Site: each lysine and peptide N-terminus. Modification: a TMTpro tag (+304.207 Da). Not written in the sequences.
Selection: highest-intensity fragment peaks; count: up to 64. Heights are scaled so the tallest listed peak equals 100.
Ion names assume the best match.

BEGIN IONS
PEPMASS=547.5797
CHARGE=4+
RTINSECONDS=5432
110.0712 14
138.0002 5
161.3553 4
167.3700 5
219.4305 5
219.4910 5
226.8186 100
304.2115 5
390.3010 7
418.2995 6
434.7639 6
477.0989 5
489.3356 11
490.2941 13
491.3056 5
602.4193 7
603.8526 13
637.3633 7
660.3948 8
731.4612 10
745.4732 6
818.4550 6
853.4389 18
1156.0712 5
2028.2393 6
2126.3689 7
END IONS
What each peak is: y2²⁺ at 304.2115, y7²⁺ at 603.8526, y8²⁺ at 660.3948, b2 at 489.3356, b3 at 602.4193, b4 at 731.4612, b5²⁺ at 434.7639, b6²⁺ at 491.3056, Imm-H at 110.0712
Proposed sequence: ALLEHLIDELEKR
Assignment confidence: 0.99
Other contenders: none in contention
Modifications: only the fixed ones; Formula: C86[13C]14H169N21[15N]4O28; Monoisotopic mass: 2186.2920 Da; Stretches of unproven order: A1-L2, I7-E11, K12-R13

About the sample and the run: Proteins were proteolysed with trypsin. Measurements were performed with Orbitrap Fusion Lumos as the instrument.